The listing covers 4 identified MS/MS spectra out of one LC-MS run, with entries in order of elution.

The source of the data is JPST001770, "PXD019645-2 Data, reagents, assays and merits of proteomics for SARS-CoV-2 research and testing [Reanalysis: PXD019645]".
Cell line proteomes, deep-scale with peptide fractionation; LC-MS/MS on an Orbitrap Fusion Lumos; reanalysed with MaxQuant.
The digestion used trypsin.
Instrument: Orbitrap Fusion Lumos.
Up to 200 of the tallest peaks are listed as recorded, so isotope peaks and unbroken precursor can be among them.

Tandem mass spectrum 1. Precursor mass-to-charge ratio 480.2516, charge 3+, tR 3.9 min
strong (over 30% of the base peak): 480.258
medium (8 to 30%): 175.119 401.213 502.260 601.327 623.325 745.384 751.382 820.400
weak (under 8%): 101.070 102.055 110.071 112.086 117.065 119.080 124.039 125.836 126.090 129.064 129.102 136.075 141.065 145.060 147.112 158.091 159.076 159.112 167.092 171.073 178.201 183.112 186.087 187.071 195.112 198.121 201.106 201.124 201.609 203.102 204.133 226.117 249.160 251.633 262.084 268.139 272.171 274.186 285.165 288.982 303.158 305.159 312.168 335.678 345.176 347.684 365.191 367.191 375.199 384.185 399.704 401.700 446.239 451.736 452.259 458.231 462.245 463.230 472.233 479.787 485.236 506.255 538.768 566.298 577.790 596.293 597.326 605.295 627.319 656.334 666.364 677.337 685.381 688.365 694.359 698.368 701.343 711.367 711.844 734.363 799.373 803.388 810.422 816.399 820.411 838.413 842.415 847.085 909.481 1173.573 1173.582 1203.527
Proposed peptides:
1) QRPPSGAGSVTPER [99%]
Matched intensity: 44% | Bonds covered: 9 of 13
Annotated peaks: {"101.07": "a1", "102.06": "immonium E", "112.09": "immonium R-NH3", "117.07": "internal SG-CO", "129.06": "internal GA", "145.06": "internal SG", "158.09": "y1-NH3", "175.12": "y1", "183.11": "internal VT-H2O", "186.09": "internal GAG", "195.11": "internal PP", "201.12": "internal VT", "251.63": "y4^2", "268.14": "b2-NH3", "285.17": "b2", "303.16": "b6-H2O^2", "312.17": "b6^2", "335.68": "y6-H2O^2", "345.18": "internal GSVT", "347.68": "b7^2", "365.19": "b3-NH3", "367.19": "b8-H2O^2", "384.19": "y3-NH3", "399.70": "y8-H2O^2", "401.21": "y3", "462.25": "b4-NH3", "472.23": "y10-NH3^2", "485.24": "y4-NH3", "502.26": "y4", "566.30": "b5", "577.79": "y12^2", "601.33": "y5", "623.33": "b6", "666.36": "a7", "677.34": "b7-NH3", "688.37": "y6", "694.36": "b7", "734.36": "b8-NH3", "745.38": "y7", "751.38": "b8", "810.42": "a9", "820.41": "b9-H2O", "838.41": "b9"}

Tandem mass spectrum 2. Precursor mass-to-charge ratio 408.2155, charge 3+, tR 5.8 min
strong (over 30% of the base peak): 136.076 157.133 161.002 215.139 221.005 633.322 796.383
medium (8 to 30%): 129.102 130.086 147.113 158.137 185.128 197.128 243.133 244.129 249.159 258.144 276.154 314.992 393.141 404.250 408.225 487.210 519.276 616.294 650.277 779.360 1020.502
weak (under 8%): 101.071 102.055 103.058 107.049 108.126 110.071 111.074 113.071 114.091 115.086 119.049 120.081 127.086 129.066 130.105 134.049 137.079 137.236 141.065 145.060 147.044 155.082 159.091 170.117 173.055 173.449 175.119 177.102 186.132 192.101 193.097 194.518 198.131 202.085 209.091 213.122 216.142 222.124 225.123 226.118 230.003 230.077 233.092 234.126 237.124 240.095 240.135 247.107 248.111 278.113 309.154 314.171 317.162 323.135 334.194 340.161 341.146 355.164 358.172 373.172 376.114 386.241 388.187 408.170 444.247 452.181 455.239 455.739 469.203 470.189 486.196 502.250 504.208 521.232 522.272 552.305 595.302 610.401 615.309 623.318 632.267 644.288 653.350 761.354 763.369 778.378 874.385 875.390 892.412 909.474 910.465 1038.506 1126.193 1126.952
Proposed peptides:
1) AIELYNDKEK [99%]
Matched intensity: 68% | Bonds covered: 8 of 9
Annotated peaks: {"102.06": "immonium E", "103.06": "immonium E+i", "129.10": "y1-H2O", "130.09": "y1-NH3", "130.11": "y1-H2O+i", "136.08": "immonium Y", "137.08": "immonium Y+i", "147.11": "y1", "157.13": "a2", "158.14": "a2+i", "185.13": "b2", "186.13": "b2+i", "215.14": "internal IE-CO", "216.14": "internal IE-CO+i", "225.12": "internal IE-H2O", "230.08": "internal ND", "243.13": "internal IE", "244.13": "internal DK", "258.14": "y2-H2O", "276.15": "y2", "278.11": "internal YN", "314.17": "b3", "317.16": "y5^2", "355.16": "internal DKE-H2O", "358.17": "internal NDK", "373.17": "internal DKE", "386.24": "y3-H2O", "393.14": "internal YND", "404.25": "y3", "455.24": "y7^2", "455.74": "y7^2+i", "502.25": "y4-NH3", "519.28": "y4", "521.23": "internal YNDK", "615.31": "y5-H2O", "616.29": "y5-NH3", "633.32": "y5", "778.38": "y6-H2O", "779.36": "y6-NH3", "796.38": "y6", "909.47": "y7", "1020.50": "y8-H2O", "1038.51": "y8"}

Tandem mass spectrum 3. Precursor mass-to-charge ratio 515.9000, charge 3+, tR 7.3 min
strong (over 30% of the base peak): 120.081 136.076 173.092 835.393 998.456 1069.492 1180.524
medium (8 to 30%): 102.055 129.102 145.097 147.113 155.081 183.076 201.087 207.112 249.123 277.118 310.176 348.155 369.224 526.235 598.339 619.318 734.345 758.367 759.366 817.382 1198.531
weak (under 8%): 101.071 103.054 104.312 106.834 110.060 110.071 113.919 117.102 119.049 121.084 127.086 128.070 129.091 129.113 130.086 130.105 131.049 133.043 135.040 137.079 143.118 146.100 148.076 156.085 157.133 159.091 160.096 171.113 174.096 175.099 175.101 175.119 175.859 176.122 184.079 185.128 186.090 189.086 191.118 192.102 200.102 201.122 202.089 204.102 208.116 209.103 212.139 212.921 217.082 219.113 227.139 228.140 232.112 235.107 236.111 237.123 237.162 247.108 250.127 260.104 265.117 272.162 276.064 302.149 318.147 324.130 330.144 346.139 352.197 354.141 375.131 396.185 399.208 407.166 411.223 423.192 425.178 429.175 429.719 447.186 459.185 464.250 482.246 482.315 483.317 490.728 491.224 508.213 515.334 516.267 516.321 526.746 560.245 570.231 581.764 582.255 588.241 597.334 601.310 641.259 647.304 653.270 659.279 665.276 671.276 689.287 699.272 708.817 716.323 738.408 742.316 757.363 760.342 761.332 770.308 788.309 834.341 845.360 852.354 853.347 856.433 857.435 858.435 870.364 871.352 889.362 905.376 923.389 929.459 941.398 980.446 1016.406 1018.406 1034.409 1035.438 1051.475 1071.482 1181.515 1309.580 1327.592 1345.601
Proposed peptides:
1) EAFEAYTDHATYK [99%]
Matched intensity: 69% | Bonds covered: 11 of 12
Annotated peaks: {"102.06": "a1", "110.07": "immonium H", "120.08": "immonium F", "121.08": "immonium F+i", "129.10": "y1-H2O", "130.09": "y1-NH3", "130.11": "y1-H2O+i", "136.08": "immonium Y", "137.08": "immonium Y+i", "147.11": "y1", "173.09": "a2", "174.10": "a2+i", "175.10": "a2+2i", "175.10": "a2+2i", "183.08": "b2-H2O", "184.08": "b2-H2O+i", "189.09": "internal TD-CO", "191.12": "internal AF-CO", "201.09": "b2", "202.09": "b2+i", "207.11": "internal AY-CO", "208.12": "internal AY-CO+i", "209.10": "internal HA", "217.08": "internal TD", "219.11": "internal AF", "235.11": "internal AY", "236.11": "internal AY+i", "237.12": "internal YT-CO", "247.11": "internal YT-H2O", "249.12": "internal FE-CO", "250.13": "internal FE-CO+i", "265.12": "internal YT", "277.12": "internal FE", "310.18": "y2", "324.13": "internal DHA", "330.14": "b3-H2O", "348.16": "b3", "354.14": "internal TDH", "411.22": "y3", "425.18": "internal TDHA", "459.19": "b4-H2O", "464.25": "y4-H2O", "490.73": "y8-H2O^2", "601.31": "y5-H2O", "619.32": "y5", "708.82": "y12^2", "734.35": "y6", "817.38": "y7-H2O", "835.39": "y7", "980.45": "y8-H2O", "998.46": "y8", "1051.48": "y9-H2O", "1069.49": "y9", "1180.52": "y10-H2O", "1198.53": "y10", "1327.59": "y11-H2O", "1345.60": "y11"}

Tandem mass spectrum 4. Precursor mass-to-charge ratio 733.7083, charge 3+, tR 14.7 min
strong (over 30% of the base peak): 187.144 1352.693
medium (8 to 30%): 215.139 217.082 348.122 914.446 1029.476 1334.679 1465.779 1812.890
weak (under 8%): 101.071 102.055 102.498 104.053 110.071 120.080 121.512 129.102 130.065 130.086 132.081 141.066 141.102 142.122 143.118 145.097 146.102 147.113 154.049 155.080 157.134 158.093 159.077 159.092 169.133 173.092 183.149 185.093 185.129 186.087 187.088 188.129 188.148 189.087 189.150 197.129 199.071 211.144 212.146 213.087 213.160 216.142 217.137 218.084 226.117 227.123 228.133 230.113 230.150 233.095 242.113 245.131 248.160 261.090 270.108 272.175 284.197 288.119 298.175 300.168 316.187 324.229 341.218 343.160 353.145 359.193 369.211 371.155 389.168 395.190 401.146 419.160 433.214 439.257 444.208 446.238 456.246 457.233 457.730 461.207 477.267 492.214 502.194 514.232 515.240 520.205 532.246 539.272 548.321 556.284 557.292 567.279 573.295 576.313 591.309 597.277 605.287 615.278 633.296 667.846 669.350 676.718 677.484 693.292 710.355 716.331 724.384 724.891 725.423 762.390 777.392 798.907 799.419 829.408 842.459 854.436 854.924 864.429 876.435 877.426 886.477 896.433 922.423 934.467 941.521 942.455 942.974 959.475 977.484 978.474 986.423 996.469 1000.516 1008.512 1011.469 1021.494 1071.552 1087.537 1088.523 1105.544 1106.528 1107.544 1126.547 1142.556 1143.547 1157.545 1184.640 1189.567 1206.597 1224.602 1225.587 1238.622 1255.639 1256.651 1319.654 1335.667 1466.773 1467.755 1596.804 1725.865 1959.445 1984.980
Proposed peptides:
1) TLTASEMLPLLDHWNTQTK [99%]
Matched intensity: 77% | Bonds covered: 16 of 18
Annotated peaks: {"101.07": "immonium Q", "102.06": "immonium E", "104.05": "immonium M", "110.07": "immonium H", "129.10": "y1-H2O", "130.09": "y1-NH3", "141.07": "internal AS-H2O", "145.10": "internal TA-CO", "146.10": "internal TA-CO+i", "147.11": "y1", "155.08": "internal TA-H2O", "159.08": "internal AS", "159.09": "immonium W", "173.09": "internal TA", "183.15": "internal LP-CO", "187.14": "a2", "188.15": "a2+i", "189.09": "internal SE-CO", "189.15": "a2+2i", "197.13": "b2-H2O", "199.07": "internal SE-H2O", "211.14": "internal LP", "212.15": "internal LP+i", "215.14": "b2", "216.14": "b2+i", "217.08": "internal SE", "217.14": "internal ML-CO", "218.08": "internal SE+i", "230.11": "internal TQ", "230.15": "y2-H2O", "233.10": "internal EM-CO", "245.13": "internal ML", "248.16": "y2", "261.09": "internal EM", "270.11": "internal ASE-H2O", "288.12": "internal ASE", "298.18": "b3-H2O", "316.19": "b3", "324.23": "internal LPL", "348.12": "internal SEM", "359.19": "y3-NH3", "369.21": "b4-H2O", "389.17": "internal TASE", "419.16": "internal ASEM", "439.26": "internal PLLD", "456.25": "b5-H2O", "457.73": "y7^2", "461.21": "internal SEML", "477.27": "y4", "515.24": "y8^2", "573.30": "y5-H2O", "576.31": "internal PLLDH", "591.31": "y5", "667.85": "y11-H2O^2", "716.33": "b7-H2O", "724.38": "y12-H2O^2", "724.89": "y12-H2O^2+i", "762.39": "internal PLLDHW", "777.39": "y6", "798.91": "y13^2", "829.41": "b8-H2O", "854.44": "y14-H2O^2", "854.92": "y14-NH3^2", "896.43": "y7-H2O", "914.45": "y7", "1011.47": "y8-H2O", "1029.48": "y8", "1142.56": "y9", "1238.62": "y10-NH3", "1255.64": "y10", "1256.65": "y10+i", "1334.68": "y11-H2O", "1352.69": "y11", "1465.78": "y12", "1466.77": "y12+i", "1596.80": "y13", "1725.87": "y14", "1812.89": "y15", "1984.98": "y17"}